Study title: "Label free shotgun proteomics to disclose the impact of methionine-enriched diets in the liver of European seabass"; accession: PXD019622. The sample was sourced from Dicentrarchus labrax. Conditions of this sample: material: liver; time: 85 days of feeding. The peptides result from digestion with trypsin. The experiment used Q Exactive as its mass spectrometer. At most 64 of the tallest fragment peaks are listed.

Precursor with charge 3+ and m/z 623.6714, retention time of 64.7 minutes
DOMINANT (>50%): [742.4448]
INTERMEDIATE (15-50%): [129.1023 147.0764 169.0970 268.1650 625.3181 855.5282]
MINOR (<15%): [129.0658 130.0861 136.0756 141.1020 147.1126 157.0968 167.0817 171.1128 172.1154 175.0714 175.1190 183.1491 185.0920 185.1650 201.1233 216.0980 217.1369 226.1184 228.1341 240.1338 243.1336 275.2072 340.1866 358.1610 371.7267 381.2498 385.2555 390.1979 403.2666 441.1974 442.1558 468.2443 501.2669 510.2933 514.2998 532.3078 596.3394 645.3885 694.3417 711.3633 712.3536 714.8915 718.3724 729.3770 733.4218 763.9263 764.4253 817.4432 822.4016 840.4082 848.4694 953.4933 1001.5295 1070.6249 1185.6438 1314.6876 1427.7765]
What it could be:
1) SSPAVLEDSQLPLEQKK: 0.99
Modified residues: none
Chemical formula: C81H137N21O29
Calculated mass: 1867.9891 Da
Precursor mass error: +1.7 ppm
Explained intensity: 56%
Bond coverage: 13 of 16
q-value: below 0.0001
Organism: Dicentrarchus labrax
What each peak is: 129.1023 = y1-H2O, 130.0861 = y1-NH3, 147.0764 = a2, 147.1126 = y1, 175.0714 = b2, 268.1650 = internal-PAV, 275.2072 = y2, 340.1866 = internal-PLE, 358.1610 = internal-LED, 371.7267 = y6++, 381.2498 = internal-PAVL, 385.2555 = y3-H2O, 403.2666 = y3, 468.2443 = internal-PLEQ, 510.2933 = internal-PAVLE, 514.2998 = y4-H2O, 532.3078 = y4, 596.3394 = internal-PLEQK, 625.3181 = internal-PAVLED, 645.3885 = y5, 742.4448 = y6, 763.9263 = y13++, 764.4253 = y13++ isotope, 855.5282 = y7, 1070.6249 = y9, 1185.6438 = y10, 1314.6876 = y11, 1427.7765 = y12